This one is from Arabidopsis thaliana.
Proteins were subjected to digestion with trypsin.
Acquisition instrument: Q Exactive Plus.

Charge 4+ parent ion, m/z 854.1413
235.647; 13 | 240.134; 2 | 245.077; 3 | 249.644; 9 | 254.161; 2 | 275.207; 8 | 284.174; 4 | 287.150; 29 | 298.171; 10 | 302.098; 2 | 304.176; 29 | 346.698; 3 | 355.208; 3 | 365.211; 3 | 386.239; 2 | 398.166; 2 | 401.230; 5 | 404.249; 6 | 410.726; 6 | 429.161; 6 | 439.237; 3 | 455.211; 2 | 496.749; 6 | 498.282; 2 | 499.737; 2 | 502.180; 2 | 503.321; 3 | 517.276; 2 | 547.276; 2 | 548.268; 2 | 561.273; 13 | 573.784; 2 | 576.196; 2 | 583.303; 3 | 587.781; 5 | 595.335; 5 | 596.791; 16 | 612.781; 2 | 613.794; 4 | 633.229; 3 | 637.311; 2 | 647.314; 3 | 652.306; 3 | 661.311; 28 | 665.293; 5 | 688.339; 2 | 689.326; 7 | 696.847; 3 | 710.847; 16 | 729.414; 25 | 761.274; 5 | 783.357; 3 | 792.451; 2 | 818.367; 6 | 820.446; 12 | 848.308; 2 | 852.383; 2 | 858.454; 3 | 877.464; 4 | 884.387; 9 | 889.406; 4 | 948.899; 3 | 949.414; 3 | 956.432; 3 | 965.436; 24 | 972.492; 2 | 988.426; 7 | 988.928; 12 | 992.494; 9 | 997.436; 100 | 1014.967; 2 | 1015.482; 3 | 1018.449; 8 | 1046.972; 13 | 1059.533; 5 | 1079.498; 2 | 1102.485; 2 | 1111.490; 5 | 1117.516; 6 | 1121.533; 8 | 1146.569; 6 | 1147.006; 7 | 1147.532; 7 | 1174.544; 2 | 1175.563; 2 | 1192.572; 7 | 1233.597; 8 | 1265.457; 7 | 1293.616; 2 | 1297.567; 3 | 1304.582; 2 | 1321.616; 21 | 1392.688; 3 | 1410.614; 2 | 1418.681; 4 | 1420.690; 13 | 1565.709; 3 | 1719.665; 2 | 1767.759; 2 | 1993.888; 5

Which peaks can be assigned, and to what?
m/z 275.207: y2 +KK
m/z 404.249: y3 +E
m/z 503.321: y4 +V
m/z 729.414: y6 +PE
m/z 365.211: y6^2+
m/z 858.454: y7 +E
m/z 972.492: y8 +N
m/z 1059.533: y9 +S
m/z 1146.569: y10 +S
m/z 573.784: y10^2+
m/z 1233.597: y11 +S
m/z 1418.681: y13 +GQ
m/z 1565.709: y14 +M[Oxidation]
m/z 783.357: y14^2+
m/z 1767.759: y16 +SD
m/z 884.387: y16^2+
m/z 948.899: y17^2+ +E
m/z 997.436: y18^2+ +P
m/z 665.293: y18^3+
m/z 1046.972: y19^2+ +V
m/z 1111.490: y20^2+ +E
m/z 1147.006: y21^2+ +A
m/z 1297.567: y24^2+ +GDE
m/z 304.176: b2 +FR
m/z 401.230: b3 +P
m/z 498.282: b4 +P
m/z 249.644: b4^2+
m/z 595.335: b5 +P
m/z 298.171: b5^2+
m/z 346.698: b6^2+ +P
m/z 820.446: b7 +Q
m/z 410.726: b7^2+
m/z 877.464: b8 +G
m/z 439.237: b8^2+
m/z 992.494: b9 +D
m/z 496.749: b9^2+
m/z 1121.533: b10 +E
m/z 561.273: b10^2+
m/z 1192.572: b11 +A
m/z 596.791: b11^2+
m/z 1321.616: b12 +E
m/z 661.311: b12^2+
m/z 1420.690: b13 +V
m/z 710.847: b13^2+
m/z 386.239: y3-H2O
m/z 852.383: y16-CH4SO^2+
m/z 965.436: y18-CH4SO^2+
m/z 988.426: y18-H2O^2+
m/z 988.928: y18-NH3^2+
m/z 1014.967: y19-CH4SO^2+
m/z 1079.498: y20-CH4SO^2+
m/z 1102.485: y20-H2O^2+
m/z 287.150: b2-NH3
m/z 587.781: b11-H2O^2+
m/z 1304.582: b12-NH3
m/z 652.306: b12-H2O^2+
m/z 792.451: a7
m/z 1293.616: a12
m/z 1392.688: a13
m/z 245.077: int(DE)
m/z 254.161: int(RP)
m/z 302.098: int(GDE)
m/z 398.166: int(PQGD)
m/z 429.161: int(PESD)
m/z 455.211: int(EVPE)
m/z 517.276: int(PPPPQ)
m/z 576.196: int(PESDM[Oxidation])

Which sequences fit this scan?
FRPPPPQGDEAEVPESDM[Oxidation]GQSSSNEPEVEKK
Estimated confidence: confident

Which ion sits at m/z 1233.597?
The signal at m/z 1233.597 is annotated y11: the last 11 residues (SSSNEPEVEKK), charge 1+.

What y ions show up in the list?
y2, y3, y4, y6, y7, y8, y9, y10, y11, y13, y14, y16, y17, y18, y19, y20, y21 and y24.

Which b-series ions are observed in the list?
b2, b3, b4, b5, b6, b7, b8, b9, b10, b11, b12 and b13.

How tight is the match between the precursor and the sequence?
Expected m/z 854.1414; deviation -0.1 ppm.